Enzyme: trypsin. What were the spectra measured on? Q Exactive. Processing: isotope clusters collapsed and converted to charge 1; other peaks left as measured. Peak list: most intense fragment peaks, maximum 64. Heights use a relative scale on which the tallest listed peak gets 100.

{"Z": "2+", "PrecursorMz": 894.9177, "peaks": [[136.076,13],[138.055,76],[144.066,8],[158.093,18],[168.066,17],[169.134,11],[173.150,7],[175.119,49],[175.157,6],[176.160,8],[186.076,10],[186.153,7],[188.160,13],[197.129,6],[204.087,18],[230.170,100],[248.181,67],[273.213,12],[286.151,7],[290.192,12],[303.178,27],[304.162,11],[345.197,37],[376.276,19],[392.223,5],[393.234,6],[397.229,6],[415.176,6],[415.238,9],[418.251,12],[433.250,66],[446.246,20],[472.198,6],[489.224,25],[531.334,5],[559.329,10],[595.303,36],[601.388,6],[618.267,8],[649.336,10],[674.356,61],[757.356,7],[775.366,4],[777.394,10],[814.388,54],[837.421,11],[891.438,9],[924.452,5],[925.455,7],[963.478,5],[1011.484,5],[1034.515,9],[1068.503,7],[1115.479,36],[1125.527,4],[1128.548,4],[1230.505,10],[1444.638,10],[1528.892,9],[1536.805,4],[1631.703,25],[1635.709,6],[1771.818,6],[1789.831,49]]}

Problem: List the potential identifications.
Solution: (+229.16)-DTLDYSSNTMEGAR (confidence 0.99)

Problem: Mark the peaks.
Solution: y(1)+ at 175.119, y(3)+ at 303.178, y(10)+ at 1115.479, y(11)+ at 1230.505, y(13)+ at 1444.638, b(1)+ at 345.197, b(2)+ at 446.246, b(3)+ at 559.329, b(4)+ at 674.356, b(5)+ at 837.421, b(6)+ at 924.452, b(7)+ at 1011.484, b(8)+ at 1125.527, y(1)-NH3+ at 158.093, y(3)-NH3+ at 286.151, a(2)+ at 418.251, a(3)+ at 531.334, imm. Y at 136.076, tag ion at 230.170

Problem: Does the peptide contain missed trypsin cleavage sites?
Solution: Missed sites: 0.

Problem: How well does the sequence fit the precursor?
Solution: Theory gives m/z 894.9172; the error is then +0.5 ppm.

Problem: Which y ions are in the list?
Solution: y1, y3, y10, y11 and y13.

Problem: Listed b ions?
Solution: b1, b2, b3, b4, b5, b6, b7 and b8.